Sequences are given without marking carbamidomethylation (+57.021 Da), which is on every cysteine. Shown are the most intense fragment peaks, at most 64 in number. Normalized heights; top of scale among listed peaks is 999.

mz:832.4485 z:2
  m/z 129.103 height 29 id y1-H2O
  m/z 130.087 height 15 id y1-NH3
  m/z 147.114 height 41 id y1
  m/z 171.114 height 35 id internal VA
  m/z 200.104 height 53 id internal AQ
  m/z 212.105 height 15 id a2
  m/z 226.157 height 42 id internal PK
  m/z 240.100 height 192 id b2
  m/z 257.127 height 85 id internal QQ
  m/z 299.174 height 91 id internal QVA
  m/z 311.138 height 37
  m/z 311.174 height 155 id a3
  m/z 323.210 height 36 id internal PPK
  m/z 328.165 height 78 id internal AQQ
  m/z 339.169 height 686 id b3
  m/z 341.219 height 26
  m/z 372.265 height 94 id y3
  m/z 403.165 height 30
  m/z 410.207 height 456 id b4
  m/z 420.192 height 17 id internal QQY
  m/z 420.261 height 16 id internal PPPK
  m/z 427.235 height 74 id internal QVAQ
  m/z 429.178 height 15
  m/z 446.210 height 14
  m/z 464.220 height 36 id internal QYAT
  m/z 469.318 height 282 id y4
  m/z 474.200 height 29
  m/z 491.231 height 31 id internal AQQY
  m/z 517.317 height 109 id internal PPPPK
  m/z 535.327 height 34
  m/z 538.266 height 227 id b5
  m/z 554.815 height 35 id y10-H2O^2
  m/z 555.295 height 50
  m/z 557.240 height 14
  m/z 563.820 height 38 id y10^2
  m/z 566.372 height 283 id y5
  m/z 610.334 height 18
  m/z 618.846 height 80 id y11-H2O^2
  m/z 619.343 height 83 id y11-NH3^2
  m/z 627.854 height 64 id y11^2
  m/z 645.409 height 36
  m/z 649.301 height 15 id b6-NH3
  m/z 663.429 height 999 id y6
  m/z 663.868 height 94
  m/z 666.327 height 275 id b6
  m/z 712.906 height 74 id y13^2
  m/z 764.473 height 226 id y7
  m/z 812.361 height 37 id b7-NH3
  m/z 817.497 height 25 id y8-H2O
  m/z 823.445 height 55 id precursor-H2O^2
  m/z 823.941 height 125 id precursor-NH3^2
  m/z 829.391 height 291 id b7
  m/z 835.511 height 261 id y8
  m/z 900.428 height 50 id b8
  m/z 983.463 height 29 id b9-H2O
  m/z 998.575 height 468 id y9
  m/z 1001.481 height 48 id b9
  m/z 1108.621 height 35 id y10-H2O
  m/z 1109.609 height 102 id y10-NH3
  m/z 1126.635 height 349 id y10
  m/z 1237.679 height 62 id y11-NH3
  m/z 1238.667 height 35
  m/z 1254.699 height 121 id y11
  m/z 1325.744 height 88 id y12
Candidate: [Gln->pyro-Glu]-QQVAQQYATPPPPKK
Chance of being right: 99%
Other possibilities: none
Mods: cyclisation to pyroglutamate on the N-terminus
Elemental formula: C76H118N20O22
Explained intensity: 94%
Protein match: RING1 and YY1-binding protein (RYBP, Q8N488)
Taxon: Homo sapiens
Precursor neutral mass: 1662.882 Da
Residues the ladder does not order: Q1-Q2, P13-K14

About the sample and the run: Species sampled: Homo sapiens. Note that fragmentation was by HCD.